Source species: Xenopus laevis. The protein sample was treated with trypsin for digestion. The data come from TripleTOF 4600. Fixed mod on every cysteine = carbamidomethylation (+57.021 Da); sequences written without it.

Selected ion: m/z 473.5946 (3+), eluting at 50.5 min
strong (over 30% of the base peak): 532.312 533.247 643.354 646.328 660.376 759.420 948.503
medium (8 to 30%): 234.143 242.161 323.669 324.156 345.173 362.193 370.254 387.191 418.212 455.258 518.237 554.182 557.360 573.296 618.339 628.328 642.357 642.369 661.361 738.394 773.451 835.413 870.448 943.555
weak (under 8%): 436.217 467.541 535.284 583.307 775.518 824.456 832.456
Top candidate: KQM(ox)ELLQGLQSK (strong)
Modifications: oxidation on M3
Chemical formula: C60H107N17O20S
Bond coverage: 5 of 11
Observed mass: 1417.762 Da
Order not shown by the fragments: K1-E4, G8-Q10, S11-K12
Peak annotations:
y2 234.14
y5 532.31
y6 660.38
y7 773.45
b4 533.25
b5 646.33
b5++ 323.67
b6 759.42
y3-NH3 345.17
y6-H2O 642.36
y6-NH3 643.35
y10-NH3++ 573.30
b7-NH3 870.45
b11-NH3++ 628.33
int. QM(ox)EL 518.24